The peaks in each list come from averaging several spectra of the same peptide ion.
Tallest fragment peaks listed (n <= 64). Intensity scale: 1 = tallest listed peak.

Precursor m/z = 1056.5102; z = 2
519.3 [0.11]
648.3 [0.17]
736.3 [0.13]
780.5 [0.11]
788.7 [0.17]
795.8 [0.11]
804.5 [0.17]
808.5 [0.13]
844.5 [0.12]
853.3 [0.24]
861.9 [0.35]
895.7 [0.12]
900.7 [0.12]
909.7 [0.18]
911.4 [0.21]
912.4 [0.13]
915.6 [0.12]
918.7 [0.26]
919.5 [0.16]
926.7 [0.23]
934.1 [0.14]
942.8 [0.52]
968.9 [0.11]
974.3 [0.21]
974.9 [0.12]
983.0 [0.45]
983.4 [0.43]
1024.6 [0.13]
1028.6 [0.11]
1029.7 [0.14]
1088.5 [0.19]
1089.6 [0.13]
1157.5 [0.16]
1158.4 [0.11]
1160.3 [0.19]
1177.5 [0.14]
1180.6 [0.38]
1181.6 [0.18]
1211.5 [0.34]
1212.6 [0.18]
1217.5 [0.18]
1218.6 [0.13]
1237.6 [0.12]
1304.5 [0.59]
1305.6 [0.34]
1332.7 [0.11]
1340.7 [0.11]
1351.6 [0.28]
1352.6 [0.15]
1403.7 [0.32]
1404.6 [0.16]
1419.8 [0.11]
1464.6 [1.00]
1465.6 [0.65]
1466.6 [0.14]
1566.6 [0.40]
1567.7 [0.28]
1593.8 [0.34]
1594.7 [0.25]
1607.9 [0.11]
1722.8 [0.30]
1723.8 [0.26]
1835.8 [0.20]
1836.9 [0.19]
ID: FLDGIYVSERGNIEELEE
Confidence: 99%
Other possibilities: n/a
Matched intensity: 60% | Bond coverage: 13 of 17 | From protein: Large ribosomal subunit protein uL6A (rpl901, Q10232) | Position in protein: 173-190 | Protein's organism: Schizosaccharomyces pombe | Residues whose order the peaks leave open: F1-L2, D3-I5
Assignments: 519.3 is y4; 648.3 is y5; 780.5 is a7; 808.5 is b7; 861.9 is b15++; 926.7 is y16++; 983.0 is y17++ or b17++; 1024.6 is b9; 1088.5 is y9; 1089.6 is y9 M+1; 1180.6 is b10; 1181.6 is b10 M+1; 1217.5 is y10; 1218.6 is y10 M+1; 1237.6 is b11; 1304.5 is y11; 1305.6 is y11 M+1; 1351.6 is b12; 1352.6 is b12 M+1; 1403.7 is y12; 1404.6 is y12 M+1; 1464.6 is b13; 1465.6 is b13 M+1; 1566.6 is y13; 1567.7 is y13 M+1; 1593.8 is b14; 1594.7 is b14 M+1; 1722.8 is b15; 1723.8 is b15 M+1; 1835.8 is b16; 1836.9 is b16 M+1

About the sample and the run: Biological source: Schizosaccharomyces pombe. Spectra were acquired by CID fragmentation. Fragment masses are of low resolution, good to about 0.5 m/z.